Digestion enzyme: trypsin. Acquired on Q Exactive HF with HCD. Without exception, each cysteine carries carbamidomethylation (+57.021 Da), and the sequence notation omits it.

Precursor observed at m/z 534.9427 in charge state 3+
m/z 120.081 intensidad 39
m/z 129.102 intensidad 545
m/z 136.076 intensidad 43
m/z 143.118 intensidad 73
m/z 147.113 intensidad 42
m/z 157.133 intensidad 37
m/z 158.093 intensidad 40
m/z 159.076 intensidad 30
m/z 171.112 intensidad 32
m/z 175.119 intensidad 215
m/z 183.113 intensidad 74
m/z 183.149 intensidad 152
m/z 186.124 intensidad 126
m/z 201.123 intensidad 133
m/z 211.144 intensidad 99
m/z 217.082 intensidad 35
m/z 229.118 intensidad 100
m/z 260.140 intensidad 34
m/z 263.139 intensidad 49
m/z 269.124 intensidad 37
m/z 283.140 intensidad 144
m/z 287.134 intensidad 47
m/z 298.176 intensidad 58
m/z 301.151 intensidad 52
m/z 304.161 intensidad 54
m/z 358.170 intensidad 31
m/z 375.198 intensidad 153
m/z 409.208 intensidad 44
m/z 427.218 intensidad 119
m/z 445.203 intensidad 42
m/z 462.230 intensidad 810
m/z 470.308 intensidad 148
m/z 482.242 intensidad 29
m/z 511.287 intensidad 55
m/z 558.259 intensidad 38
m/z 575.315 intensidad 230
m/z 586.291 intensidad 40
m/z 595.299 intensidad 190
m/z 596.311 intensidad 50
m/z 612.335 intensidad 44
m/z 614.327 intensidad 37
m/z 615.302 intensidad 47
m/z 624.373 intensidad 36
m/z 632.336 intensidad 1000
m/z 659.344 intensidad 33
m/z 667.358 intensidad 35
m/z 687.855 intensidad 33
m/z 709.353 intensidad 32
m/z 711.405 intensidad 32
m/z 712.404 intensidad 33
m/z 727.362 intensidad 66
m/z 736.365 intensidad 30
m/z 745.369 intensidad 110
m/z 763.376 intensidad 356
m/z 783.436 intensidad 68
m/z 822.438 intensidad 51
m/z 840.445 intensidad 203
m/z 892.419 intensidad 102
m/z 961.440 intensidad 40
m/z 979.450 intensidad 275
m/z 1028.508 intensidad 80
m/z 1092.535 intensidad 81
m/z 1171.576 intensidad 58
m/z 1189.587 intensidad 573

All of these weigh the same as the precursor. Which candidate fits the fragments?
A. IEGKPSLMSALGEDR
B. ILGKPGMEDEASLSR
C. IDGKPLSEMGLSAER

Pick C, IDGKPLSEMGLSAER.

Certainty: 0.99
Explained peaks: int. GL-CO (143.12); y1-NH3 (158.09); int. SA (159.08); int. GL (171.11); y1 (175.12); int. PL-CO (183.15); int. GK (186.12); a2 (201.12); int. PL (211.14); int. SE (217.08); b2 (229.12); y2-NH3 (287.13); int. PLS (298.18); int. DGK (301.15); y2 (304.16); y3-NH3 (358.17); y3 (375.20); int. PLSE (427.22); y4-NH3 (445.20); y4 (462.23); b5 (511.29); int. PLSEM (558.26); y5 (575.32); y11-H2O++ (586.29); y11++ (595.30); y6-H2O (614.33); b6 (624.37); y6 (632.34); y12++ (659.34); y13++ (687.86); b7 (711.41); y14-H2O++ (736.37); y14++ (745.37); y7 (763.38); b8-H2O (822.44); b8 (840.45); y8 (892.42); y9-H2O (961.44); y9 (979.45); b10 (1028.51); y10 (1092.54); y11-H2O (1171.58); y11 (1189.59)